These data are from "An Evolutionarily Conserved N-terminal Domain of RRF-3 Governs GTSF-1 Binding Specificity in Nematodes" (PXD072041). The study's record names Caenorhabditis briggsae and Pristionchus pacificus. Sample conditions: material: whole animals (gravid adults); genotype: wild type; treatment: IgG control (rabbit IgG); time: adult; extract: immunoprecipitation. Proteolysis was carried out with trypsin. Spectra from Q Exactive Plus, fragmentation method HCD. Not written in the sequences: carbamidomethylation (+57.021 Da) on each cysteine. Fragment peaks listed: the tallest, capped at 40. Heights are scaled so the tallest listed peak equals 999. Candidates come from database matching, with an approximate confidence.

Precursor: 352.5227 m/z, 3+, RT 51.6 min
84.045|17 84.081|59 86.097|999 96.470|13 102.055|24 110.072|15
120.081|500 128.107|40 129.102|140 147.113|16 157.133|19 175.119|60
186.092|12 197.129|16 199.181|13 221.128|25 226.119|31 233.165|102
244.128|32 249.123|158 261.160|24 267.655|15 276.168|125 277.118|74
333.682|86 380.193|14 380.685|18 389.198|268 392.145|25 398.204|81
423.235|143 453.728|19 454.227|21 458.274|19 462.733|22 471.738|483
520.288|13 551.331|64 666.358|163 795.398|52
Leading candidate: LFEDKFTR [99%]
Precursor error: +1.4 ppm | Protein match: Basement membrane-specific heparan sulfate proteoglycan core protein (WBGene00099475, A0A8R1YA67) | Residues: 1774-1781 | Precursor neutral mass: 1054.546 Da | Order not shown by the fragments: none
Fragment annotation: 84.045: Imm-E-H2O | 84.081: Imm-K-NH3 | 86.097: Imm-L/I | 102.055: Imm-E | 120.081: Imm-F | 175.119: y1 | 221.128: internal FT-CO | 233.165: a2 | 244.128: internal DK | 249.123: internal FT | 261.160: b2 | 267.655: y4-NH3 2+ | 276.168: y2 | 277.118: internal FE | 333.682: y5 2+ | 389.198: y6-H2O 2+ | 392.145: internal FED | 398.204: y6 2+ | 423.235: y3 | 462.733: y7-H2O 2+ | 471.738: y7 2+ | 551.331: y4 | 666.358: y5 | 795.398: y6